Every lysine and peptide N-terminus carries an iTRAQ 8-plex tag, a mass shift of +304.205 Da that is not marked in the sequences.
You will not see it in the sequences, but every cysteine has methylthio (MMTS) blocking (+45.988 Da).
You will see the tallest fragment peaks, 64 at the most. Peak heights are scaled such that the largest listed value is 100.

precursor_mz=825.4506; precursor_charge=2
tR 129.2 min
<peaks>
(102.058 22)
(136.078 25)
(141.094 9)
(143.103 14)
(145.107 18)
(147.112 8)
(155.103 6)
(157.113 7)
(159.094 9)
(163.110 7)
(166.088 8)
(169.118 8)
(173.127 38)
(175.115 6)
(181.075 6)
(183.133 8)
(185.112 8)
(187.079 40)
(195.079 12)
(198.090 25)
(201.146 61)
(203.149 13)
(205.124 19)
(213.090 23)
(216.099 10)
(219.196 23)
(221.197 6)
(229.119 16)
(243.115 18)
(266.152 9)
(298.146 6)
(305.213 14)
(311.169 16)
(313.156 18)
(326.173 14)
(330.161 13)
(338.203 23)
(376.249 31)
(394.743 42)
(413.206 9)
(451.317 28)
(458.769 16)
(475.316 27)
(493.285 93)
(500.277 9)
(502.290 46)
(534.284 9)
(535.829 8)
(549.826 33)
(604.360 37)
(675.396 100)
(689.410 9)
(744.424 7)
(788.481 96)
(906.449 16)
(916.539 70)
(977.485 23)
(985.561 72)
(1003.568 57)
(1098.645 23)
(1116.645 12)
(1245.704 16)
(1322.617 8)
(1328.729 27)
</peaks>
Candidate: AVEAIQSIETVEG 0.99
Modified residues: only the fixed ones
Bonds covered: 9 of 12
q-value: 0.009
Measured neutral mass: 1648.887 Da
Specificity: one end was not made by the enzyme
Annotated peaks: 376.249 [b1]; 475.316 [b2]; 604.360 [b3]; 675.396 [b4]; 788.481 [b5]; 916.539 [b6]; 1003.568 [b7]; 1116.645 [b8]; 1245.704 [b9]; 985.561 [b7-H2O]; 1098.645 [b8-H2O]; 1328.729 [b10-H2O]; 305.213 [intact tag]

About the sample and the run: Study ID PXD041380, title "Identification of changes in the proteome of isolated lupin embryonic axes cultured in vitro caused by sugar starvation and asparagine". Species in the dataset: Lupinus albus and Lupinus mutabilis. Sample details: material: embryonic axes; time: 96 h in vitro culture; medium: Heller medium. Peptides were produced with trypsin as the protease. MS instrument: Q Exactive.